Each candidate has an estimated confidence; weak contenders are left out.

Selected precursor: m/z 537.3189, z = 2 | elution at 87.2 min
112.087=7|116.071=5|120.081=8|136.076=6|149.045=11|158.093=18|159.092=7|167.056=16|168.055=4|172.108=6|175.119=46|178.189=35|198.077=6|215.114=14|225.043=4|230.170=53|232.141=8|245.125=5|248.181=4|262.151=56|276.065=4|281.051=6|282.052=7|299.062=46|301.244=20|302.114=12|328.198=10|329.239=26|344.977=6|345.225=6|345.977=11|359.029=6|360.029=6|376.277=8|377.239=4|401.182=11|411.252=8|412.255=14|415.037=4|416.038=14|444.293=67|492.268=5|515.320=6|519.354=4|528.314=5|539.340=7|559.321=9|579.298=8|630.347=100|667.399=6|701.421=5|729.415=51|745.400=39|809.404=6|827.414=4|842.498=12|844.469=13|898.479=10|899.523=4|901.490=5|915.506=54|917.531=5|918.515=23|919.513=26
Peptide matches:
1. (tmt)-VWDVIGR, probability 99%
Formula: C47[13C]4H81N12[15N]O12 | Calculated mass: 1072.6232 Da | Precursor error: +0.0 ppm | Share of listed intensity explained: 52% | Backbone bonds with an ion: 6 of 6 | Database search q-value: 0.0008 | Protein match: Copper chaperone for superoxide dismutase (CCS, O14618) | Residues: 190-196 | Taxon: Homo sapiens | Neutral mass: 1072.623 Da
Fragment matches: imm R-NH3 = 112.087 | y1-NH3 = 158.093 | imm W = 159.092 | y1 = 175.119 | y2-NH3 = 215.114 | tag ion = 230.170 | y2 = 232.141 | a1 = 301.244 | int. WD = 302.114 | y3-NH3 = 328.198 | b1 = 329.239 | y3 = 345.225 | int. WDV = 401.182 | y4 = 444.293 | b2 = 515.320 | prec-H2O²⁺ = 528.314 | y5 = 559.321 | b3 = 630.347 | a4 = 701.421 | b4 = 729.415 | y6 = 745.400 | b5 = 842.498 | b6 = 899.523

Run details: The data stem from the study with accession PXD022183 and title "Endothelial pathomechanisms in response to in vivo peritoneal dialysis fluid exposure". The sample was taken from Homo sapiens. Peptides were generated by digestion with trypsin. How were the spectra acquired? On Q Exactive, using HCD.